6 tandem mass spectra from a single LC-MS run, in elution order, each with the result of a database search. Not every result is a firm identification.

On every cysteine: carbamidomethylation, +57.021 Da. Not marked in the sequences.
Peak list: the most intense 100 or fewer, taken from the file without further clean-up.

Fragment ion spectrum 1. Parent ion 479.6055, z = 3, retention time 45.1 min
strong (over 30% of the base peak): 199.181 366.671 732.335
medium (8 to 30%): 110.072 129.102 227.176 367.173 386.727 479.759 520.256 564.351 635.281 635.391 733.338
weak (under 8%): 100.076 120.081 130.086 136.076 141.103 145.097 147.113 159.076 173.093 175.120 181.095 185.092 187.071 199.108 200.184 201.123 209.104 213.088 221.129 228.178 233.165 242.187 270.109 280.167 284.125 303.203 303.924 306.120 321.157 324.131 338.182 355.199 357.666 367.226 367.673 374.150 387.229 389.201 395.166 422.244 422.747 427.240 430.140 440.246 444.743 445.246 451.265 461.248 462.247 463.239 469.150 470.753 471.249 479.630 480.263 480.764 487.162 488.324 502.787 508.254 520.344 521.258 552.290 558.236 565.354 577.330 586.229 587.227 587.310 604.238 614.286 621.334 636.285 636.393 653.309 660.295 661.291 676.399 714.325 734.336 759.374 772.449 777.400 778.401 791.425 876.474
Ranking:
* ATFIKVPQNPHGK | fair
Assigned peaks:
| m/z | ion |
|---|---|
| 110.072 | imm. H |
| 120.081 | imm. F |
| 129.102 | y1-H2O |
| 130.086 | y1-NH3 |
| 145.097 | a2 |
| 147.113 | y1 |
| 173.093 | b2 |
| 389.201 | y7^2 |
| 422.244 | y11^3 |
| 502.787 | y9^2 |
| 552.290 | y5 |
| 777.400 | y7 |
| 778.401 | y7 iso1 |
| 876.474 | y8 |

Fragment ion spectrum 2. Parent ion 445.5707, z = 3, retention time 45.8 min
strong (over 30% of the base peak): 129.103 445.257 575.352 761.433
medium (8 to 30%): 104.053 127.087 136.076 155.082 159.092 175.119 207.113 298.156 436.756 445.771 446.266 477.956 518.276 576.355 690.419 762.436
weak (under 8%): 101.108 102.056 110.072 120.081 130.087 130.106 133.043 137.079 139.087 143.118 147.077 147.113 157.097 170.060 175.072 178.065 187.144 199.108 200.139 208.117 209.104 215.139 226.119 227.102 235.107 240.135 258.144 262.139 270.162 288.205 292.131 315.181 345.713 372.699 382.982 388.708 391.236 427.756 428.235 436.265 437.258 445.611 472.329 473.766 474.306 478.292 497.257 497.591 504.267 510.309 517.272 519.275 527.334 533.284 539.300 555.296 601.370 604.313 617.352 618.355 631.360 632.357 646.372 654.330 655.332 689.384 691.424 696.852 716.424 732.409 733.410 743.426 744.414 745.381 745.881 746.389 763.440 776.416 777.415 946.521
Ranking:
* GPAYGLSAEVKN(deam)K | good
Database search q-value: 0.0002
Assigned peaks:
| m/z | ion |
|---|---|
| 101.108 | imm. K |
| 102.056 | imm. E |
| 127.087 | a2 |
| 129.103 | y1-H2O |
| 130.087 | y1-NH3 |
| 130.106 | y1-H2O iso1 |
| 136.076 | imm. Y |
| 137.079 | imm. Y iso1 |
| 147.113 | y1 |
| 155.082 | b2 |
| 226.119 | b3 |
| 262.139 | y2 |
| 388.708 | y7^2 |
| 473.766 | y9^2 |
| 555.296 | y10^2 |
| 689.384 | y6 |
| 776.416 | y7 |
| 777.415 | y7 iso1 |
| 946.521 | y9 |

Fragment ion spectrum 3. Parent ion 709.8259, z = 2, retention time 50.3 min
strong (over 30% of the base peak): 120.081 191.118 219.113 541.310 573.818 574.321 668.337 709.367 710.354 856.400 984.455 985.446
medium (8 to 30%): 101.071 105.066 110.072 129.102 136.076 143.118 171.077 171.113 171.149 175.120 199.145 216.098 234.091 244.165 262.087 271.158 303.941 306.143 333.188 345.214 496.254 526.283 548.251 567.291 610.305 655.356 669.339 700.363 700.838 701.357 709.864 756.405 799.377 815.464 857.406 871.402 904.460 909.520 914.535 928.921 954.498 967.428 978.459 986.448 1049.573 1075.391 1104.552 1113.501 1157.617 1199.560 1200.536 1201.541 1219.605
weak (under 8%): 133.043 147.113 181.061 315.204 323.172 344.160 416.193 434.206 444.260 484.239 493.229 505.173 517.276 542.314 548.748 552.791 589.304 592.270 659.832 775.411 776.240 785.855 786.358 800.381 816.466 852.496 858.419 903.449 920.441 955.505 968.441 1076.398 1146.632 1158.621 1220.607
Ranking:
* FASQQ(deam)GMTAYGTR | firm
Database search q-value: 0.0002
Assigned peaks:
| m/z | ion |
|---|---|
| 101.071 | imm. Q |
| 120.081 | imm. F |
| 136.076 | imm. Y |
| 175.120 | y1 |
| 191.118 | a2 |
| 219.113 | b2 |
| 306.143 | b3 |
| 333.188 | y3 |
| 416.193 | b4-H2O |
| 434.206 | b4 |
| 493.229 | y9^2 |
| 496.254 | y4 |
| 548.251 | y10-H2O^2 |
| 548.748 | y10-H2O^2 iso1 |
| 567.291 | y5 |
| 668.337 | y6 |
| 669.339 | y6 iso1 |
| 799.377 | y7 |
| 800.381 | y7 iso1 |
| 856.400 | y8 |
| 857.406 | y8 iso1 |
| 967.428 | y9-H2O |
| 985.446 | y9 |
| 986.448 | y9 iso1 |
| 1113.501 | y10 |
| 1200.536 | y11 |
| 1201.541 | y11 iso1 |

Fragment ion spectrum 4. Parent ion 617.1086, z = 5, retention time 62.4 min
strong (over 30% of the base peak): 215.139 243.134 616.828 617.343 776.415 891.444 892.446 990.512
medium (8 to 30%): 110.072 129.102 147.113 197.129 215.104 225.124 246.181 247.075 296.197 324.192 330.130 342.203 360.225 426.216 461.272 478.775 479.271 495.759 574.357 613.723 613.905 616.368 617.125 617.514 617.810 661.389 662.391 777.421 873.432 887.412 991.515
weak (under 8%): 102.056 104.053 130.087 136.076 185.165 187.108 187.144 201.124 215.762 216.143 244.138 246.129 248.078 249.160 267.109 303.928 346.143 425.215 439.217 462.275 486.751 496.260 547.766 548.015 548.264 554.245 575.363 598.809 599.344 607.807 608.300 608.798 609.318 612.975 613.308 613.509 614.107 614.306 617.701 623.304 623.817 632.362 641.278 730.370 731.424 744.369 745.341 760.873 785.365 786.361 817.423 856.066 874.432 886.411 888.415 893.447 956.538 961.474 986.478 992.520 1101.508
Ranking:
* HEVLKEN(deam)GVTHPIDYHTTDYVDEIKK | tentative
Assigned peaks:
| m/z | ion |
|---|---|
| 102.056 | imm. E |
| 110.072 | imm. H |
| 129.102 | y1-H2O |
| 130.087 | y1-NH3 |
| 136.076 | imm. Y |
| 147.113 | y1 |
| 267.109 | b2 |
| 426.216 | b7^2 |
| 612.975 | y15^3 |
| 613.308 | y15^3 iso1 |
| 613.509 | prec-H2O^5 |
| 623.304 | b11^2 |
| 632.362 | y5 |
| 731.424 | y6 |
| 744.369 | y19^3 |
| 986.478 | b17^2 |

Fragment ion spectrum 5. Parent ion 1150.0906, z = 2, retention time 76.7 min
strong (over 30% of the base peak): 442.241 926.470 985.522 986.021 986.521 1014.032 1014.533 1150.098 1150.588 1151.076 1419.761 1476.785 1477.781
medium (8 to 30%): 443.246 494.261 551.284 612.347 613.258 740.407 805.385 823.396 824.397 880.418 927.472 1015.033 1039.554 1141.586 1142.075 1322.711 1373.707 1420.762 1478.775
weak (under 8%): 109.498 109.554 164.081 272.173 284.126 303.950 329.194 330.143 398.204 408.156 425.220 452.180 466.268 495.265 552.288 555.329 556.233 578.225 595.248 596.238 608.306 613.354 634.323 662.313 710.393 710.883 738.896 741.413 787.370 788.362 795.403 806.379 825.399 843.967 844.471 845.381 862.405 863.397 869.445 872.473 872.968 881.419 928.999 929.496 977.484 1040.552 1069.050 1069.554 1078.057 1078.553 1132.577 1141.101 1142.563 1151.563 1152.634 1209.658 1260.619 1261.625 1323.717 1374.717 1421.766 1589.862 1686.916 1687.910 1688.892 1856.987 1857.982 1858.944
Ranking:
* GSQGP(ox)P(ox)GPIGPP(ox)GLIGEQGIP(ox)GPR | good
Assigned peaks:
| m/z | ion |
|---|---|
| 272.173 | y2 |
| 284.126 | int. GP(ox)P(ox) |
| 329.194 | y3 |
| 330.143 | b4 |
| 425.220 | y4-NH3 |
| 442.241 | y4 |
| 443.246 | y4 iso1 |
| 494.261 | int. P(ox)P(ox)GPI |
| 495.265 | int. P(ox)P(ox)GPI iso1 |
| 551.284 | int. P(ox)P(ox)GPIG |
| 552.288 | int. P(ox)P(ox)GPIG iso1 |
| 555.329 | y5 |
| 556.233 | b6 |
| 595.248 | b7-H2O |
| 596.238 | b7-NH3 |
| 612.347 | y6 |
| 613.258 | b7 |
| 613.354 | y6 iso1 |
| 710.393 | y14^2 |
| 738.896 | y15^2 |
| 740.407 | y7 |
| 741.413 | y7 iso1 |
| 795.403 | a9 |
| 805.385 | b9-H2O |
| 806.379 | b9-NH3 |
| 823.396 | b9 |
| 824.397 | b9 iso1 |
| 825.399 | b9 iso2 |
| 843.967 | y17^2 |
| 844.471 | y17^2 iso1 |
| 862.405 | b10-H2O |
| 863.397 | b10-NH3 |
| 869.445 | y8 |
| 872.473 | y18^2 |
| 872.968 | y18^2 iso1 |
| 880.418 | b10 |
| 881.419 | b10 iso1 |
| 926.470 | y9 |
| 927.472 | y9 iso1 |
| 928.999 | y19^2 |
| 929.496 | y19^2 iso1 |
| 985.522 | y20^2 |
| 986.021 | y20^2 iso1 |
| 986.521 | y20^2 iso2 |
| 1014.032 | y21^2 |
| 1014.533 | y21^2 iso1 |
| 1015.033 | y21^2 iso2 |
| 1039.554 | y10 |
| 1040.552 | y10 iso1 |
| 1069.050 | y22-H2O^2 |
| 1069.554 | y22-NH3^2 |
| 1078.057 | y22^2 |
| 1078.553 | y22^2 iso1 |
| 1141.586 | prec-NH3^2 |
| 1152.634 | y11 |
| 1209.658 | y12 |
| 1260.619 | b14 |
| 1261.625 | b14 iso1 |
| 1322.711 | y13 |
| 1323.717 | y13 iso1 |
| 1373.707 | b15 |
| 1374.717 | b15 iso1 |
| 1419.761 | y14 |
| 1420.762 | y14 iso1 |
| 1421.766 | y14 iso2 |
| 1476.785 | y15 |
| 1477.781 | y15 iso1 |
| 1478.775 | y15 iso2 |
| 1589.862 | y16 |
| 1686.916 | y17 |
| 1687.910 | y17 iso1 |
| 1856.987 | y19 |
| 1857.982 | y19 iso1 |

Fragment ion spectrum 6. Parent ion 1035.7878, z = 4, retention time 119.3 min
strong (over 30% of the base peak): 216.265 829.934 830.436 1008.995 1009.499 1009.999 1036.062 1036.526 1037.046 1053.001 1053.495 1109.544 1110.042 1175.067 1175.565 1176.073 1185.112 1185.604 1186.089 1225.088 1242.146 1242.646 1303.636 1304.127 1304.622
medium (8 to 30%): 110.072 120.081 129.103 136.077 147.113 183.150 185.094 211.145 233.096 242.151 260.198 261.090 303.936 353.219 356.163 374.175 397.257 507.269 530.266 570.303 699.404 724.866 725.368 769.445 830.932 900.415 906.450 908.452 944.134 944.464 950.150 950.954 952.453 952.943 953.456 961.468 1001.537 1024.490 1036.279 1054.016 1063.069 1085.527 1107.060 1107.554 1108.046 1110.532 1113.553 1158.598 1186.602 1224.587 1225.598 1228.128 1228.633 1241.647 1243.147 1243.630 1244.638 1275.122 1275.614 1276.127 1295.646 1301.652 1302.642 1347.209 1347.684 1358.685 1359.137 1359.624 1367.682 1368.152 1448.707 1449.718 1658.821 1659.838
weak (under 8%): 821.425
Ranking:
* AFITHGGTN(deam)GIYEAIYHGIPVVGIPLFGDQYDNIVHLK | fair
Assigned peaks:
| m/z | ion |
|---|---|
| 110.072 | imm. H |
| 120.081 | imm. F |
| 129.103 | y1-H2O |
| 136.077 | imm. Y |
| 147.113 | y1 |
| 260.198 | y2 |
| 353.219 | int. PVVG |
| 397.257 | y3 |
| 570.303 | b5 |
| 724.866 | y12^2 |
| 725.368 | y12^2 iso1 |
| 821.425 | y14-NH3^2 |
| 829.934 | y14^2 |
| 830.436 | y14^2 iso1 |
| 830.932 | y14^2 iso2 |
| 900.415 | b9 |
| 952.453 | b18^2 |
| 1001.537 | y8 |
| 1008.995 | b19^2 |
| 1009.499 | b19^2 iso1 |
| 1009.999 | b19^2 iso2 |
| 1107.060 | b21^2 |
| 1107.554 | b21^2 iso1 |
| 1185.112 | b23^2 |
| 1185.604 | b23^2 iso1 |
| 1241.647 | b24^2 |
| 1242.146 | b24^2 iso1 |
| 1242.646 | b24^2 iso2 |
| 1243.147 | b24^2 iso3 |
| 1301.652 | y11 |
| 1448.707 | y12 |
| 1449.718 | y12 iso1 |

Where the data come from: Sample: Mus musculus. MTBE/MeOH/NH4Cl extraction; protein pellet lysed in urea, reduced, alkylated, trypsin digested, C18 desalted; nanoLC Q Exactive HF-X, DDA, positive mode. Conditions of this sample: genotype: wild type; health: healthy. Protease for the digest: trypsin. For these measurements the instrument was Q Exactive HF-X and fragmentation was done by HCD.